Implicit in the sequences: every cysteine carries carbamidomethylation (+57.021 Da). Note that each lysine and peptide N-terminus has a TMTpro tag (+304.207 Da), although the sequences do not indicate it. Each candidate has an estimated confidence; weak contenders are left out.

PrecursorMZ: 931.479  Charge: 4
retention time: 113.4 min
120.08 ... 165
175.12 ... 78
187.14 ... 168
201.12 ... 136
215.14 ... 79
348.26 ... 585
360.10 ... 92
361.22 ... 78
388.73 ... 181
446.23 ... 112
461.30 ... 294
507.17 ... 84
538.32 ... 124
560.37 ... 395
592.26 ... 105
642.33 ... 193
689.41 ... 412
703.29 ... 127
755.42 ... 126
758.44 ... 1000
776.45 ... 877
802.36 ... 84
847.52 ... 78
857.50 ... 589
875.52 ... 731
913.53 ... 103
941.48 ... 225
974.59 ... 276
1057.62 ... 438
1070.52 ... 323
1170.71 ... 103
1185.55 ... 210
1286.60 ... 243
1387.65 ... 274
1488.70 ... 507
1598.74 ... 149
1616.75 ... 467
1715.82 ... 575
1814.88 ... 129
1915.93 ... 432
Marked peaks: 175.12 [y1 +R] | 361.22 [y3 +SV] | 642.33 [y6 +GSH] | 755.42 [y7 +L] | 941.48 [y9 +GE] | 1070.52 [y10 +E] | 1185.55 [y11 +D] | 1286.60 [y12 +T] | 1387.65 [y13 +T] | 1488.70 [y14 +T] | 1616.75 [y15 +Q] | 1715.82 [y16 +V] | 1814.88 [y17 +V] | 1915.93 [y18 +T] | 461.30 [b2 +GV] | 560.37 [b3 +V] | 689.41 [b4 +E] | 776.45 [b5 +S] | 875.52 [b6 +V] | 974.59 [b7 +V] | 1598.74 [y15-H2O] | 758.44 [b5-H2O] | 857.50 [b6-H2O] | 1057.62 [b8-H2O] | 1170.71 [b9-H2O] | 847.52 [a6] | 187.14 [int. TI-CO] | 201.12 [int. VT] | 215.14 [int. TI] | 360.10 [int. EDD] | 507.17 [int. EDDF] | 120.08 [immonium F]
Best candidate: GVVESVVTIEDDFITVVQTTTDEGELGSHSVR - 99%
Calculated mass: 3721.8859 Da
Backbone bonds with an ion: 20 of 31
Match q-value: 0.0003
Protein: Microtubule-associated protein 2 (Map2, P15146)
Protein positions: 1286-1317
Organism: Rattus norvegicus
Precursor neutral mass: 3721.887 Da
Order not shown by the fragments: G1-V2, T8-I14, G24-E25, G27-H29, S30-V31

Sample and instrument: Derived from Rattus norvegicus. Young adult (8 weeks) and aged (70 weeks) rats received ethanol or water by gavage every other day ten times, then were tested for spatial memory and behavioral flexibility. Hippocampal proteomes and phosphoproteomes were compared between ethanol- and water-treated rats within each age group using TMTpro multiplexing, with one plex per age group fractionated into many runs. Sample details: material: hippocampus; time: young adult (8 weeks old at start); tmt mix: ethanol gavage and water gavage rats; fraction: 15. The enzyme used for digestion was trypsin. For these measurements the instrument was Q Exactive HF.